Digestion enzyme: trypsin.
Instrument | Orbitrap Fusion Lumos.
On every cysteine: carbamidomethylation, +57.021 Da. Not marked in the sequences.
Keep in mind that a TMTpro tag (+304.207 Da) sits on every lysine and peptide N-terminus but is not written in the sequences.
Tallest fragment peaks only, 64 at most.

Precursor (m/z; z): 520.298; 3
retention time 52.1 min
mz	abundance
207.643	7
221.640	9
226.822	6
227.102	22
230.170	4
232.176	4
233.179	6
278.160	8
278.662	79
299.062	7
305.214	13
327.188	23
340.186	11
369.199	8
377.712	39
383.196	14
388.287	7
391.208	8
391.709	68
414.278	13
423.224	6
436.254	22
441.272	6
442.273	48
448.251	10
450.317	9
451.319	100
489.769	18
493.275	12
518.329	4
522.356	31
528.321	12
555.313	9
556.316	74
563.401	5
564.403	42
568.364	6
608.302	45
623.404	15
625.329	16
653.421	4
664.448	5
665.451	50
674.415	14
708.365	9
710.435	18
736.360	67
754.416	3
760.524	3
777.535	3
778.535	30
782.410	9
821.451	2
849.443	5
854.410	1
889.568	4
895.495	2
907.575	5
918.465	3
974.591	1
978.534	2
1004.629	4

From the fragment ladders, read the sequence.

The precursor has m/z 520.298 and charge 3+, which gives a neutral mass of 1557.872 Da.

y series | from C-terminus | start H2O + H+ (19.018):
y1 451.319: +432.301 = K(+304.21)
y2 522.356: +71.037 = A
y3 623.404: +101.048 = T
y4 710.435: +87.031 = S
From the end of the y ladder to the whole peptide (MH+): 848.44 = a stretch of undetermined residues

b series, N-terminal residue first, counted from a proton (1.007):
b1 436.254: +435.247 = M with the terminal +304.21
b2 493.275: +57.021 = G
b3 608.302: +115.027 = D
b4 736.360: +128.058 = Q
b5 849.443: +113.083 = L/I

Matched to MGDQLSTAK, 1557.868 Da calc. Telling L from I takes more than these masses.

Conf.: very high
Matched peaks:
- whole tag, 305.214
- b1, 436.254
- y1, 451.319
- b2, 493.275
- y2, 522.356
- b3, 608.302
- y3, 623.404
- a4, 708.365
- y4, 710.435
- b4, 736.360
- a5, 821.451
- b5, 849.443
- b6-H2O, 918.465
Probably co-isolated: HNPELTLK, 3+, precursor 520.65. Ions: b2 556.316, y2 564.403, y3 665.451, y4 778.535, b4 782.410, b5 895.495, y5 907.575, y6 1004.629